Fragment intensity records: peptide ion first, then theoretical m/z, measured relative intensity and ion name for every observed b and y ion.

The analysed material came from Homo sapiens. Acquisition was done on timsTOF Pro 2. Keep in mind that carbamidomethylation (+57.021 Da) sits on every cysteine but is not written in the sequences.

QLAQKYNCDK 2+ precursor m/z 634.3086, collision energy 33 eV
422.170, 380 y3
536.213, 349 y4
699.277, 999 y5
955.430, 809 y7
1026.467, 222 y8
1139.551, 555 y9

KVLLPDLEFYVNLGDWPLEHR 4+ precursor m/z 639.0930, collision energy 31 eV
326.182, 514 y5^2+
505.246, 764 y8^2+
528.310, 543 b9^2+
554.305, 735 y4
618.810, 764 y10^2+
651.357, 720 y5
666.419, 191 b6
668.344, 999 y11^2+
749.875, 147 y12^2+
823.410, 353 y13^2+
908.545, 338 b8
1009.485, 323 y8
1218.677, 426 b10
1236.612, 338 y10

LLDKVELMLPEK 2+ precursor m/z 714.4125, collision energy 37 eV
276.155, 300 y2
342.202, 450 b3
373.208, 999 y3
470.297, 612 b4
486.292, 325 y4
569.366, 125 b5
730.417, 687 y6
811.492, 150 b7
859.459, 150 y7
942.533, 674 b8
958.528, 312 y8
1201.650, 137 y10
1281.712, 137 b11

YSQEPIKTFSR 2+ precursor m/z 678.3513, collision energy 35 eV
251.103, 67 b2
262.151, 135 y2
379.161, 57 b3
409.219, 78 y3
508.204, 183 b4
510.267, 463 y4
605.257, 27 b5
638.362, 353 y5
718.341, 70 b6
751.446, 27 y6
848.499, 999 y7
947.483, 27 b8
977.541, 172 y8
1105.600, 148 y9
1181.584, 113 b10